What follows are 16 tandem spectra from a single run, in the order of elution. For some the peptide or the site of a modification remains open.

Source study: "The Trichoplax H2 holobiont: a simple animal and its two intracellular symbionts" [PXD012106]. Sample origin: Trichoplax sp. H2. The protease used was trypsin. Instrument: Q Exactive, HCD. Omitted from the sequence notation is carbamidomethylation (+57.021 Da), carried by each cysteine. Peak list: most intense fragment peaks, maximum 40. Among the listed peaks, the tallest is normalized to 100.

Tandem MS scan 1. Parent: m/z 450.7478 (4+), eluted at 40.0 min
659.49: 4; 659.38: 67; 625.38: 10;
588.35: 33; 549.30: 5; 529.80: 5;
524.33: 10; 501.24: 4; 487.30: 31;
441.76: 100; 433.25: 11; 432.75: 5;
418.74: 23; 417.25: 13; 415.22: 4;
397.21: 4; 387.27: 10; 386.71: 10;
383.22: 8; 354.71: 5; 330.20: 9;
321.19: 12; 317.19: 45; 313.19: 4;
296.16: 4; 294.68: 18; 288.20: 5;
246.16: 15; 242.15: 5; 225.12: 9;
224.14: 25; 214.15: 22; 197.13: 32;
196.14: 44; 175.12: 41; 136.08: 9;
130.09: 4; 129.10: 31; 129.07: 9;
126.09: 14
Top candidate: none found

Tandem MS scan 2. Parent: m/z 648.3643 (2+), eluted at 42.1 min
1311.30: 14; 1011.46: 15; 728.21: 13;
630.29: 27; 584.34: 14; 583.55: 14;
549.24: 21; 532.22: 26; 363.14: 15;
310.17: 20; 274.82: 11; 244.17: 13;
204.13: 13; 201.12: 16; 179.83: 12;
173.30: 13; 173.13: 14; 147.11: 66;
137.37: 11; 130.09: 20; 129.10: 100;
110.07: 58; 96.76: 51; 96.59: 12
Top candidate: no confident match

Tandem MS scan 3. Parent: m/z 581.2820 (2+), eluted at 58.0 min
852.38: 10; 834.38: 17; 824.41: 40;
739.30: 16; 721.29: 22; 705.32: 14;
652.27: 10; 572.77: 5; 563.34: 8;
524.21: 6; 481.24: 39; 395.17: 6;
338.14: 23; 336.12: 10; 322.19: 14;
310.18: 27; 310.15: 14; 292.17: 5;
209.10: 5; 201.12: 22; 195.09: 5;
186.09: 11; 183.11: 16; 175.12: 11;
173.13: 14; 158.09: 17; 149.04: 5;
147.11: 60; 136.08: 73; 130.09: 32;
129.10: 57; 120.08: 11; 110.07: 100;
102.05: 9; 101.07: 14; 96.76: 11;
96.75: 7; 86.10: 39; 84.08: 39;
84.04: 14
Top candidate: DNKHDELYK - 60%
Peaks accounted for:
852.38: 10 (b7); 834.38: 17 (b7-H2O); 824.41: 40 (?);
739.30: 16 (b6); 721.29: 22 (b6-H2O); 705.32: 14 (?);
652.27: 10 (?); 572.77: 5 (prec-NH3++); 563.34: 8 (?);
524.21: 6 (?); 481.24: 39 (?); 395.17: 6 (?);
338.14: 23 (?); 336.12: 10 (?); 322.19: 14 (?);
310.18: 27 (y2); 310.15: 14 (?); 292.17: 5 (y2-H2O);
209.10: 5 (?); 201.12: 22 (?); 195.09: 5 (?);
186.09: 11 (?); 183.11: 16 (?); 175.12: 11 (?);
173.13: 14 (?); 158.09: 17 (?); 149.04: 5 (?);
147.11: 60 (y1); 136.08: 73 (immonium Y); 130.09: 32 (y1-NH3);
129.10: 57 (y1-H2O); 120.08: 11 (?); 110.07: 100 (immonium H);
102.05: 9 (immonium E); 101.07: 14 (?); 96.76: 11 (?);
96.75: 7 (?); 86.10: 39 (immonium L/I); 84.08: 39 (immonium K-NH3);
84.04: 14 (immonium E-H2O)

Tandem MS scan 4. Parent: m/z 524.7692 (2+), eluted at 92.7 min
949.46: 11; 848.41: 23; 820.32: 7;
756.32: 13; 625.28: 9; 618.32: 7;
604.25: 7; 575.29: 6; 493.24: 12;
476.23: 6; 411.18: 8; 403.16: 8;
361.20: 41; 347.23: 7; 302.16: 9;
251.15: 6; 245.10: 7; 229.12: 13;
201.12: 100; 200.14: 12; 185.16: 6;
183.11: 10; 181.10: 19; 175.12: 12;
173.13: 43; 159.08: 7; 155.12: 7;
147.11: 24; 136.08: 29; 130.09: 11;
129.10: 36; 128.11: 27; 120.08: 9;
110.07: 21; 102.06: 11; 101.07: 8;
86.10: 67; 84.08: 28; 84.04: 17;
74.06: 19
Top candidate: VTGEEWTVK - 75%
Peaks accounted for:
949.46: 11 (y8); 848.41: 23 (y7); 820.32: 7 (?);
756.32: 13 (?); 625.28: 9 (?); 618.32: 7 (?);
604.25: 7 (?); 575.29: 6 (?); 493.24: 12 (?);
476.23: 6 (?); 411.18: 8 (?); 403.16: 8 (?);
361.20: 41 (?); 347.23: 7 (y3); 302.16: 9 (?);
251.15: 6 (?); 245.10: 7 (?); 229.12: 13 (?);
201.12: 100 (b2); 200.14: 12 (?); 185.16: 6 (?);
183.11: 10 (b2-H2O); 181.10: 19 (?); 175.12: 12 (?);
173.13: 43 (a2); 159.08: 7 (?); 155.12: 7 (?);
147.11: 24 (y1); 136.08: 29 (?); 130.09: 11 (y1-NH3);
129.10: 36 (y1-H2O); 128.11: 27 (?); 120.08: 9 (?);
110.07: 21 (?); 102.06: 11 (immonium E); 101.07: 8 (?);
86.10: 67 (?); 84.08: 28 (immonium K-NH3); 84.04: 17 (immonium E-H2O);
74.06: 19 (immonium T)

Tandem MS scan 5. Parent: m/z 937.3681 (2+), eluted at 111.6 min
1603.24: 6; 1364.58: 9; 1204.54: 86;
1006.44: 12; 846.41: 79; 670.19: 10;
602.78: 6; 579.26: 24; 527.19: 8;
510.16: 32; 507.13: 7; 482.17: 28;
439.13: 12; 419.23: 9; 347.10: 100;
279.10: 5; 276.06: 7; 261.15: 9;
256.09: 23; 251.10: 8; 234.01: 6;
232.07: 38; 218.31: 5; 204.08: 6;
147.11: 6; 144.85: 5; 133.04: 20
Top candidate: ACDYCPTCPGICSANK - 99%
Mods: only the fixed ones
Precursor mass error: -2.5 ppm
Bonds covered: 10 of 15
Protein match: Integrin beta (TRIADDRAFT_54882, B3RT93)
Peaks accounted for:
1603.24: 6 (?); 1364.58: 9 (y12); 1204.54: 86 (y11);
1006.44: 12 (y9); 846.41: 79 (y8); 670.19: 10 (b5);
602.78: 6 (y11++); 579.26: 24 (y5); 527.19: 8 (?);
510.16: 32 (b4); 507.13: 7 (?); 482.17: 28 (a4);
439.13: 12 (internal CDY); 419.23: 9 (y4); 347.10: 100 (b3);
279.10: 5 (internal DY); 276.06: 7 (internal CD); 261.15: 9 (y2);
256.09: 23 (?); 251.10: 8 (internal DY-CO); 234.01: 6 (?);
232.07: 38 (b2); 218.31: 5 (?); 204.08: 6 (a2);
147.11: 6 (y1); 144.85: 5 (?); 133.04: 20 (immonium C(cam))

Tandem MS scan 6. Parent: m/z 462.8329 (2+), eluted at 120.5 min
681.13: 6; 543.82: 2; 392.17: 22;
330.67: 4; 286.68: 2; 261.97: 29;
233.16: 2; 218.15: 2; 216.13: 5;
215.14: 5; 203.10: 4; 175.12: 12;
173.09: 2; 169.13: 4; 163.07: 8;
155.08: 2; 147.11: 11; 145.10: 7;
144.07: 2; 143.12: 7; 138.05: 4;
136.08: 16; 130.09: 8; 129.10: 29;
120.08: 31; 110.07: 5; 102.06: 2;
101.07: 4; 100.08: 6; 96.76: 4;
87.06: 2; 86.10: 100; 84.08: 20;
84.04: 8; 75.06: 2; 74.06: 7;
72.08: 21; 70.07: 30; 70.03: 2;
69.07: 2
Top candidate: no peptide assigned

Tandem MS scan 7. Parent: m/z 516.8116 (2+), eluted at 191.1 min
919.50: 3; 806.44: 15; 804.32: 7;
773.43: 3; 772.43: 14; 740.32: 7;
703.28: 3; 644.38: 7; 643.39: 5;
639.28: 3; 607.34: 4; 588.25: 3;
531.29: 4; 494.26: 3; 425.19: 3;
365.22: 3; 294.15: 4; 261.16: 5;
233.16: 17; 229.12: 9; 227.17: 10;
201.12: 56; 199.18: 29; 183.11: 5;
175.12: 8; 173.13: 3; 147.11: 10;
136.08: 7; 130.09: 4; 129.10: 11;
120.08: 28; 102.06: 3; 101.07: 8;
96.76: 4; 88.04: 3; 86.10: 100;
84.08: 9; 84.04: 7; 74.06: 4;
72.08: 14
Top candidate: LLAQIEAFK - 65%
Peaks accounted for:
919.50: 3 (?); 806.44: 15 (y7); 804.32: 7 (?);
773.43: 3 (?); 772.43: 14 (?); 740.32: 7 (?);
703.28: 3 (?); 644.38: 7 (?); 643.39: 5 (?);
639.28: 3 (?); 607.34: 4 (y5); 588.25: 3 (?);
531.29: 4 (?); 494.26: 3 (y4); 425.19: 3 (?);
365.22: 3 (y3); 294.15: 4 (?); 261.16: 5 (?);
233.16: 17 (?); 229.12: 9 (?); 227.17: 10 (b2);
201.12: 56 (?); 199.18: 29 (a2); 183.11: 5 (?);
175.12: 8 (?); 173.13: 3 (?); 147.11: 10 (y1);
136.08: 7 (?); 130.09: 4 (y1-NH3); 129.10: 11 (y1-H2O);
120.08: 28 (immonium F); 102.06: 3 (immonium E); 101.07: 8 (immonium Q);
96.76: 4 (?); 88.04: 3 (?); 86.10: 100 (immonium L/I);
84.08: 9 (immonium K-NH3); 84.04: 7 (immonium E-H2O); 74.06: 4 (?);
72.08: 14 (?)
Probable co-eluting peptide: DLTDYMM[Oxidation]K/2 at m/z 516.72, with b2 229.12, y2 294.15, y3 425.19, y4 588.25, y5 703.28, y6 804.32

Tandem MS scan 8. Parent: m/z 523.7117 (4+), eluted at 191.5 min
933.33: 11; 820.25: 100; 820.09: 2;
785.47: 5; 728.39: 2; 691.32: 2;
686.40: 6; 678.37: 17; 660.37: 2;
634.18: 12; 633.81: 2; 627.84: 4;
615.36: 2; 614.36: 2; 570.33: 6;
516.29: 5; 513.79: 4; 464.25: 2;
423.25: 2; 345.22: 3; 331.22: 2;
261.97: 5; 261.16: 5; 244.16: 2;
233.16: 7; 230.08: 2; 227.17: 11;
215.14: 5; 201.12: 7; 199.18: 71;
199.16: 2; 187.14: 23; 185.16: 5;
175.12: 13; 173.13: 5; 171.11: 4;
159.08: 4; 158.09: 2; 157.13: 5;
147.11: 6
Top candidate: no peptide assigned

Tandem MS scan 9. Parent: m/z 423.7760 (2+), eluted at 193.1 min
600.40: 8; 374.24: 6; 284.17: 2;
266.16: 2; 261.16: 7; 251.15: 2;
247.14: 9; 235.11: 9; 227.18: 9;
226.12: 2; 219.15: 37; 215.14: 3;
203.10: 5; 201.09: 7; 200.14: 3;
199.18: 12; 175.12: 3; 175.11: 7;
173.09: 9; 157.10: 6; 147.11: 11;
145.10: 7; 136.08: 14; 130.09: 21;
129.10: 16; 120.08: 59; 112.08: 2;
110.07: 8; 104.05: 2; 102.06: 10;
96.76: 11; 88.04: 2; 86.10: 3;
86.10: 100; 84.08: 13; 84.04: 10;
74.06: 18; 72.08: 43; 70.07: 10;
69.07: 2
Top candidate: unknown

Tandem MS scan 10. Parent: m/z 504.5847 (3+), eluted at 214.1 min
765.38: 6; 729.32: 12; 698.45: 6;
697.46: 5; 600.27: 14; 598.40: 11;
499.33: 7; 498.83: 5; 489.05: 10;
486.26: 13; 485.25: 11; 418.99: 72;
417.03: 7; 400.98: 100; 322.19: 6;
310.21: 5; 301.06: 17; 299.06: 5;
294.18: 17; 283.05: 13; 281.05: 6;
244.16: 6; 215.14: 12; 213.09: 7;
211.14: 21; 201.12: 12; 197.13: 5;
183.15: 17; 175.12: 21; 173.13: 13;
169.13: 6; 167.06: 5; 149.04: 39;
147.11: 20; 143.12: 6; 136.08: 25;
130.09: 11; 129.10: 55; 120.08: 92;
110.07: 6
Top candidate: DEKIPTVEDYFR - 95%
Mods: none
Precursor mass error: +1.3 ppm
Bonds covered: 6 of 11
Protein match: Ubiquitin carboxyl-terminal hydrolase 7 (TRIADDRAFT_21658, B3RQ40)
Peaks accounted for:
765.38: 6 (?); 729.32: 12 (y5); 698.45: 6 (?);
697.46: 5 (?); 600.27: 14 (y4); 598.40: 11 (?);
499.33: 7 (?); 498.83: 5 (?); 489.05: 10 (?);
486.26: 13 (b4); 485.25: 11 (y3); 418.99: 72 (?);
417.03: 7 (?); 400.98: 100 (?); 322.19: 6 (y2);
310.21: 5 (?); 301.06: 17 (?); 299.06: 5 (?);
294.18: 17 (?); 283.05: 13 (?); 281.05: 6 (?);
244.16: 6 (?); 215.14: 12 (?); 213.09: 7 (?);
211.14: 21 (?); 201.12: 12 (?); 197.13: 5 (?);
183.15: 17 (?); 175.12: 21 (y1); 173.13: 13 (?);
169.13: 6 (?); 167.06: 5 (?); 149.04: 39 (?);
147.11: 20 (?); 143.12: 6 (?); 136.08: 25 (immonium Y);
130.09: 11 (?); 129.10: 55 (?); 120.08: 92 (immonium F);
110.07: 6 (?)

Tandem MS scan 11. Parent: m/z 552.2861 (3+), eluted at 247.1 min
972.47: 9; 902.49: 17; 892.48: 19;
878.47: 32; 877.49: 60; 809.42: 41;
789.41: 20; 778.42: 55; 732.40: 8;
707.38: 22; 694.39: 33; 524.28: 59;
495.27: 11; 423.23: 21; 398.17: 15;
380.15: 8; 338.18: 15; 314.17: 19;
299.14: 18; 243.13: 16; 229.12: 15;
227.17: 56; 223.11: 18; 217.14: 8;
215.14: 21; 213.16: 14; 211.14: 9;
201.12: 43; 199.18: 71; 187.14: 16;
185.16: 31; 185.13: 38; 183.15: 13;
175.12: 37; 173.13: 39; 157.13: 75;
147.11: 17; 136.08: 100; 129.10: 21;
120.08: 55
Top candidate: unidentified

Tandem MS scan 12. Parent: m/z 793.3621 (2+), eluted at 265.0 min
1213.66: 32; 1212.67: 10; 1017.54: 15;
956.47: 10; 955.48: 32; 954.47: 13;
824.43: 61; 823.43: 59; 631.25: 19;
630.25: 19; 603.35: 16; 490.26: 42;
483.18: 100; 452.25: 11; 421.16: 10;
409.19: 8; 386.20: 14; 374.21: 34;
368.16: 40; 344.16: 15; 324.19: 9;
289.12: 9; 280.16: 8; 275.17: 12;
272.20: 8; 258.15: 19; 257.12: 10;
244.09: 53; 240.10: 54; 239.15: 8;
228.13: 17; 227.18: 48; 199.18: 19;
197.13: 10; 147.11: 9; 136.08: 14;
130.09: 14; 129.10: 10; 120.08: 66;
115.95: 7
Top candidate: no peptide assigned

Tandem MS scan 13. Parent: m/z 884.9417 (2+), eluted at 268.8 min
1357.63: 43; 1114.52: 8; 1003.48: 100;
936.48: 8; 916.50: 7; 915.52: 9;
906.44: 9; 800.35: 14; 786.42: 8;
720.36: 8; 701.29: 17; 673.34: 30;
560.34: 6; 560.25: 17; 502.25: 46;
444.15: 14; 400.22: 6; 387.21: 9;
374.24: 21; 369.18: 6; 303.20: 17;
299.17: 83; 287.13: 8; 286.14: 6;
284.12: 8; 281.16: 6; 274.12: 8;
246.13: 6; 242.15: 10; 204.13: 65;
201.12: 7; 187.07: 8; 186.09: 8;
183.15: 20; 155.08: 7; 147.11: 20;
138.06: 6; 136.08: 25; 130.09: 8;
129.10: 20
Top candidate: QGLLPLTFANSSDYDK - 80%
Peaks accounted for:
1357.63: 43 (y12); 1114.52: 8 (?); 1003.48: 100 (?);
936.48: 8 (?); 916.50: 7 (?); 915.52: 9 (?);
906.44: 9 (?); 800.35: 14 (?); 786.42: 8 (?);
720.36: 8 (?); 701.29: 17 (?); 673.34: 30 (?);
560.34: 6 (?); 560.25: 17 (?); 502.25: 46 (?);
444.15: 14 (?); 400.22: 6 (?); 387.21: 9 (?);
374.24: 21 (?); 369.18: 6 (?); 303.20: 17 (?);
299.17: 83 (b3); 287.13: 8 (?); 286.14: 6 (?);
284.12: 8 (?); 281.16: 6 (b3-H2O); 274.12: 8 (?);
246.13: 6 (?); 242.15: 10 (?); 204.13: 65 (?);
201.12: 7 (?); 187.07: 8 (?); 186.09: 8 (b2);
183.15: 20 (?); 155.08: 7 (?); 147.11: 20 (y1);
138.06: 6 (?); 136.08: 25 (immonium Y); 130.09: 8 (y1-NH3);
129.10: 20 (y1-H2O)

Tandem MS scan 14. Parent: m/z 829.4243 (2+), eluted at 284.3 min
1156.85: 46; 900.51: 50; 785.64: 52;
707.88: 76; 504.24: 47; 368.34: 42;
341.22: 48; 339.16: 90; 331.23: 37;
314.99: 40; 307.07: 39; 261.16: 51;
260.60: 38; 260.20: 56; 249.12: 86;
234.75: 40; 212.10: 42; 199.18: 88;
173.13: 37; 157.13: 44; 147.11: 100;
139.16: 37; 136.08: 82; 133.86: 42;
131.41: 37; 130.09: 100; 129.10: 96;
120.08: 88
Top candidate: unassigned

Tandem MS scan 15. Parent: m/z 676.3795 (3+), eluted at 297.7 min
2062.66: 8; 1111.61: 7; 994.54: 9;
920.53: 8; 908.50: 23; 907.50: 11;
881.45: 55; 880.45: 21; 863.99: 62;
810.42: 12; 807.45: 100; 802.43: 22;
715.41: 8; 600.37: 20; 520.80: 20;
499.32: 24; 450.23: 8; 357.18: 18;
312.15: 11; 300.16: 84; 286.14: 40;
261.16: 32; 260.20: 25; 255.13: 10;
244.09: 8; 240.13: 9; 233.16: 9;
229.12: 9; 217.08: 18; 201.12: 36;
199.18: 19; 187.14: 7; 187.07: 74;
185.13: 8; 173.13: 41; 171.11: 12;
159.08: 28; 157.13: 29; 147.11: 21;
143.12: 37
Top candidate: unassigned

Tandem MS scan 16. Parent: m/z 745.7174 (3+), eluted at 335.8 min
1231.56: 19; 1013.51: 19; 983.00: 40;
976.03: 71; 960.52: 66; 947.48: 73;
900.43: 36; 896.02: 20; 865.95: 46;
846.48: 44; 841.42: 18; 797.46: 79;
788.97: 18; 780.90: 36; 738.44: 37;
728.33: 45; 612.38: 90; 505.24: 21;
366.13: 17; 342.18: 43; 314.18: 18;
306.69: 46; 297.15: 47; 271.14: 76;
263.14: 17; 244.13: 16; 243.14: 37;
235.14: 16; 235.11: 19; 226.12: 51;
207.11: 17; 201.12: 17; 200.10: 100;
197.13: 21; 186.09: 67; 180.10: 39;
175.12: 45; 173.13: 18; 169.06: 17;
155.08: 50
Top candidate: VYVYNVGENLALPLPDESSR - 60%
Peaks accounted for:
1231.56: 19 (?); 1013.51: 19 (y9); 983.00: 40 (?);
976.03: 71 (?); 960.52: 66 (?); 947.48: 73 (?);
900.43: 36 (y8); 896.02: 20 (?); 865.95: 46 (?);
846.48: 44 (?); 841.42: 18 (?); 797.46: 79 (?);
788.97: 18 (?); 780.90: 36 (?); 738.44: 37 (?);
728.33: 45 (?); 612.38: 90 (?); 505.24: 21 (?);
366.13: 17 (?); 342.18: 43 (?); 314.18: 18 (?);
306.69: 46 (?); 297.15: 47 (?); 271.14: 76 (?);
263.14: 17 (b2); 244.13: 16 (?); 243.14: 37 (?);
235.14: 16 (a2); 235.11: 19 (?); 226.12: 51 (?);
207.11: 17 (?); 201.12: 17 (?); 200.10: 100 (?);
197.13: 21 (?); 186.09: 67 (?); 180.10: 39 (?);
175.12: 45 (y1); 173.13: 18 (?); 169.06: 17 (?);
155.08: 50 (?)